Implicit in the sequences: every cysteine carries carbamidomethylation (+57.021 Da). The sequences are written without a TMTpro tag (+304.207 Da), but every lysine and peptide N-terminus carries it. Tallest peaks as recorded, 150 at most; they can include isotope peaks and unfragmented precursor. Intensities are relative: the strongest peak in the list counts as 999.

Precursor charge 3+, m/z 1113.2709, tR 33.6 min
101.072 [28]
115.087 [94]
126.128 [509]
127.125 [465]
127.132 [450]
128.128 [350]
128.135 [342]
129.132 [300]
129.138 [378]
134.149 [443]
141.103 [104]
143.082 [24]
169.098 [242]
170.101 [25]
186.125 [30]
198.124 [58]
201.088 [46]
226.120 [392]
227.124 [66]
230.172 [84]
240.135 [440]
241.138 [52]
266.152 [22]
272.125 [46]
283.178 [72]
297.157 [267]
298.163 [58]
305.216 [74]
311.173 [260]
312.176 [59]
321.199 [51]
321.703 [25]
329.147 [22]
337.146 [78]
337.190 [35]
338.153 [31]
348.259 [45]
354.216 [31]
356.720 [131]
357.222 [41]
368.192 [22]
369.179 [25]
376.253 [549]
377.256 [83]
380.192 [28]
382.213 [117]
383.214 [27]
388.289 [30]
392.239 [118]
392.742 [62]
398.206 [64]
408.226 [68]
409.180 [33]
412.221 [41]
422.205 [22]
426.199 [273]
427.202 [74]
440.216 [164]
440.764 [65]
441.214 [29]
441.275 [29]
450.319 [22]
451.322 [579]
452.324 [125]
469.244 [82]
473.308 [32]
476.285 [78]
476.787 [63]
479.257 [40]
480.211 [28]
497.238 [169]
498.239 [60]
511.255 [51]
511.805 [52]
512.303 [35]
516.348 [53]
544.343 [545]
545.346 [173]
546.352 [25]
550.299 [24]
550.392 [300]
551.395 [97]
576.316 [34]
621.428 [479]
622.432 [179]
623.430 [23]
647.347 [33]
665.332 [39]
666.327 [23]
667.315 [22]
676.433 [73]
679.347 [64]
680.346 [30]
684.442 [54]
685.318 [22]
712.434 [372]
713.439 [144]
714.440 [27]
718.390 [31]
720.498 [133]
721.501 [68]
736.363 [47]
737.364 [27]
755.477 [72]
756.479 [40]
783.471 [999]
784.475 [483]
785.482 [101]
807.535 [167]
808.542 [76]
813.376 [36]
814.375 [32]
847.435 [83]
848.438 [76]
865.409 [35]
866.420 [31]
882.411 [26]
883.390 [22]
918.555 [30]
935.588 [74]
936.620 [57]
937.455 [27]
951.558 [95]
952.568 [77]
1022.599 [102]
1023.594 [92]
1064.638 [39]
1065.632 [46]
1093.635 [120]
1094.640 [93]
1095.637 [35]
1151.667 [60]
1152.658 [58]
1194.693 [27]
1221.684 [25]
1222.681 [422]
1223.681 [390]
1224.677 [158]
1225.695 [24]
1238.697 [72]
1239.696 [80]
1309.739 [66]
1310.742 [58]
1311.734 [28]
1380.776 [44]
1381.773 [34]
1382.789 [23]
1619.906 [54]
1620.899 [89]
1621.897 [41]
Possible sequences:
#1 APAPAAPAAAEPQAEAPAAAASSEQSVAVK [very high, 99%]
Formula: C133[13C]14H239N35[15N]4O48 | Calculated monoisotopic mass: 3336.7811 Da | Mass error: +2.9 ppm | Bond coverage: 21 of 29 | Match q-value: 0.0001 | Protein match: Brain acid soluble protein 1 (Basp1, Q91XV3) | Taxon: Mus musculus
What each peak is:
451.322 y1
550.392 y2
621.428 y3
720.498 y4
807.535 y5
935.588 y6
1064.638 y7
1151.667 y8
1238.697 y9
1309.739 y10
1380.776 y11
1619.906 y14
376.253 b1
473.308 b2
544.343 b3
712.434 b5
783.471 b6
951.558 b8
1022.599 b9
1093.635 b10
1222.681 b11
918.555 y6-17
348.259 a1
516.348 a3
684.442 a5
755.477 a6
1194.693 a11
115.087 internal AA-28
141.103 internal PA-28
143.082 internal AA
169.098 internal PA
198.124 internal PQ-28
201.088 internal AE
226.120 internal PQ
240.135 internal APA
266.152 internal PAP
272.125 internal AAE
297.157 internal PQA
311.173 internal APAA
329.147 internal QAE
337.190 internal PAPA
369.179 internal AAEP
382.213 internal PAAAA
408.226 internal PAPAA
426.199 internal AEPQ
440.216 internal PAAAE
469.244 internal PAAAAS
497.238 internal PQAEA
101.072 Imm-Q
305.216 whole tag
126.128 reporter
127.125 reporter
127.132 reporter
128.128 reporter
128.135 reporter
129.132 reporter
129.138 reporter
134.149 reporter
170.101 internal PA M+1
227.124 internal PQ M+1
241.138 internal APA M+1
298.163 internal PQA M+1
312.176 internal APAA M+1
377.256 b1 M+1
383.214 internal PAAAA M+1
427.202 internal AEPQ M+1
452.324 y1 M+1
498.239 internal PQAEA M+1
545.346 b3 M+1
546.352 b3 M+2
551.395 y2 M+1
622.432 y3 M+1
623.430 y3 M+2
713.439 b5 M+1
714.440 b5 M+2
721.501 y4 M+1
756.479 a6 M+1
784.475 b6 M+1
785.482 b6 M+2
808.542 y5 M+1
952.568 b8 M+1
1023.594 b9 M+1
1094.640 b10 M+1
1095.637 b10 M+2
1223.681 b11 M+1
1224.677 b11 M+2
1239.696 y9 M+1
1310.742 y10 M+1
1381.773 y11 M+1
1620.899 y14 M+1
1621.897 y14 M+2

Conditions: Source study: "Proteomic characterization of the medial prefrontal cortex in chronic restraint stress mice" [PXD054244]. organism=Mus musculus. Sample details: material: medial prefrontal cortex. The enzyme used for digestion was trypsin. Source instrument: Orbitrap Fusion Lumos.